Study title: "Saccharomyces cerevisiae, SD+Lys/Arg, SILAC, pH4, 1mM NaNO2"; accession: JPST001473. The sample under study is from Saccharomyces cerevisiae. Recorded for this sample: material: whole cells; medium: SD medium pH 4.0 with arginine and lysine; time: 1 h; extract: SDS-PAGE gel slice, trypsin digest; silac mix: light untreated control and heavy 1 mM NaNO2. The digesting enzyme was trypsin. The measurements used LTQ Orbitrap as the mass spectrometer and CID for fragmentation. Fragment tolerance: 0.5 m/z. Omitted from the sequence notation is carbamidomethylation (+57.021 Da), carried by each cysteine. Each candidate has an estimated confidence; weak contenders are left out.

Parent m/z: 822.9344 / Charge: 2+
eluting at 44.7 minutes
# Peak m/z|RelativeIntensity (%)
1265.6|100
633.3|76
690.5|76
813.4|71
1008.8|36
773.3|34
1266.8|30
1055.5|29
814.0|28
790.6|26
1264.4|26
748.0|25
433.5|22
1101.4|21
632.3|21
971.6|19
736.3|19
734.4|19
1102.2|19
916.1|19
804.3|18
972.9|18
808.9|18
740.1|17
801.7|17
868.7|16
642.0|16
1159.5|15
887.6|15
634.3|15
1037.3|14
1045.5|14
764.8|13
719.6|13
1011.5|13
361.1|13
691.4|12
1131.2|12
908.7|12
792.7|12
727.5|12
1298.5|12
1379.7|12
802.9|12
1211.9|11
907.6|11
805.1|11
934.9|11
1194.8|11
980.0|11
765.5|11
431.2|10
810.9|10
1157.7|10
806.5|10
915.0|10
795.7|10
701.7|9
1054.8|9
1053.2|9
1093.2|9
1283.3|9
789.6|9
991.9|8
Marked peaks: {"736.3": "b6", "1011.5": "b8", "1298.5": "b11", "361.1": "b3-H2O", "814.0": "prec-H2O++"}
Interpretation: YTNPLFM[+15.9949]QSISPVK[+4.0251]
Assignment confidence: unlikely, 30%